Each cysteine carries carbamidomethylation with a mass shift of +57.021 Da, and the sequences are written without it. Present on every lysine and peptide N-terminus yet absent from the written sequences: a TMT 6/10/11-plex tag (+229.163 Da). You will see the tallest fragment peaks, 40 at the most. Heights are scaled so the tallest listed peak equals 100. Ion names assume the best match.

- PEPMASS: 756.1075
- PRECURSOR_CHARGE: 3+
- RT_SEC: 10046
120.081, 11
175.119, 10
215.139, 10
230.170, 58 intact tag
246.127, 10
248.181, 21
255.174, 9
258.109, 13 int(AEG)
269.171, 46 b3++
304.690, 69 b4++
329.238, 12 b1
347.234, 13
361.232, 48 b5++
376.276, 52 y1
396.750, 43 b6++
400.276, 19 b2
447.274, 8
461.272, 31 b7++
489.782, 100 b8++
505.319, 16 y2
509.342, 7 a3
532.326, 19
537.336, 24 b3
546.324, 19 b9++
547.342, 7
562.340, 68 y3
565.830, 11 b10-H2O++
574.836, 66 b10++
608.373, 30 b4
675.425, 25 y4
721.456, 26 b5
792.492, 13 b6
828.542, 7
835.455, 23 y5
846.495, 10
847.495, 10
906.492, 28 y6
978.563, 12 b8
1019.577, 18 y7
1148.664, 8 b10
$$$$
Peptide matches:
#1 VAHALAEGLGVIACIGEK [secure]
Theoretical neutral mass: 2265.2921 Da
Mass error: +3.8 ppm
Intensity explained: 86%
Backbone bonds with an ion: 17 of 17
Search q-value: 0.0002
Protein match: Triosephosphate isomerase (TPI1, P60174)
Position in protein: 114-131
Species: Homo sapiens

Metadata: Sample from Homo sapiens. Sample details: material: lung tissue; clinical group: never-smoker lung adenocarcinoma without EGFR or ALK alteration; extract: tryptic peptides, high-pH reversed-phase fraction, global proteome; fraction: 3. Peptides were generated by digestion with trypsin. Spectra from Q Exactive, fragmentation method HCD.